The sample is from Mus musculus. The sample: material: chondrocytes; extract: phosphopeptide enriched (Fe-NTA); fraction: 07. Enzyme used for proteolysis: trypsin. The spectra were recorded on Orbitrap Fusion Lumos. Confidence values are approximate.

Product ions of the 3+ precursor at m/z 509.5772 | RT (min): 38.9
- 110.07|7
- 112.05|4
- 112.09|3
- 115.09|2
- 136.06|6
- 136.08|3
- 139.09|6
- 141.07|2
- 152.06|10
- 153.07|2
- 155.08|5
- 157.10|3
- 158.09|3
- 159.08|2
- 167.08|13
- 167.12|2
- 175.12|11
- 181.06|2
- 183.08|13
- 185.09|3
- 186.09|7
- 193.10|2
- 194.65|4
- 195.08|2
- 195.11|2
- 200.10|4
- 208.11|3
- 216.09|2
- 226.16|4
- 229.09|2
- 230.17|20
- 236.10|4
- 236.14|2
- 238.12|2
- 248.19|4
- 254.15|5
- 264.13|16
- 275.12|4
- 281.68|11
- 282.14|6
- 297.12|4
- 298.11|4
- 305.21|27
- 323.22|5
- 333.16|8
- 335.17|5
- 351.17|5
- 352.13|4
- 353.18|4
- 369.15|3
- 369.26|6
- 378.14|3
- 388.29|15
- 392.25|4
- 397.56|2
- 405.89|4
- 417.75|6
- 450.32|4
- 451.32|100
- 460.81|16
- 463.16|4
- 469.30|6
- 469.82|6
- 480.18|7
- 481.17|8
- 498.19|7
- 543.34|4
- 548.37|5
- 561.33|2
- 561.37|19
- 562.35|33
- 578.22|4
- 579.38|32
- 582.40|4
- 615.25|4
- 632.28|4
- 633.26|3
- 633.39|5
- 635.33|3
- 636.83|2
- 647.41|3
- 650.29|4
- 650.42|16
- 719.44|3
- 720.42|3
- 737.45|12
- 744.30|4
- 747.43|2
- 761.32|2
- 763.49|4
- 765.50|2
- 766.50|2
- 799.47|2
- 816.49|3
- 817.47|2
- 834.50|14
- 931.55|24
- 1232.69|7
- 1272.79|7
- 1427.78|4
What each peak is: 451.32 [y1 +K[TMTpro]]; 226.16 [y1 2+]; 579.38 [y2 +Q]; 650.42 [y3 +A]; 737.45 [y4 +S]; 834.50 [y5 +P]; 417.75 [y5 2+]; 931.55 [y6 +P]; 561.37 [y2-H2O]; 562.35 [y2-NH3]; 281.68 [y2-NH3 2+]; 633.39 [y3-NH3]; 719.44 [y4-H2O]; 720.42 [y4-NH3]; 816.49 [y5-H2O]; 817.47 [y5-NH3]; 183.08 [b2-H3PO4]; 297.12 [b3-H3PO4]; 498.19 [b5-H3PO4]; 141.07 [SA-H2O internal]; 157.10 [SP-CO internal]; 158.09 [AN-CO internal]; 159.08 [SA internal]; 167.08 [SP-H2O internal]; 167.12 [PP-CO internal]; 185.09 [SP internal]; 186.09 [AN internal]; 195.11 [PP internal]; 200.10 [AQ internal]; 229.09 [NN internal]; 264.13 [SPP-H2O internal]; 282.14 [SPP internal]; 353.18 [PPSA internal]; 305.21 [whole tag]
Best candidate: [Acetyl]-S[Phospho]ANNSPPSAQK[TMTpro]
Certainty: 55%
Other possibilities: [Acetyl]-SANNS[Phospho]PPSAQK[TMTpro], probability 40%
Observed mass: 1525.710 Da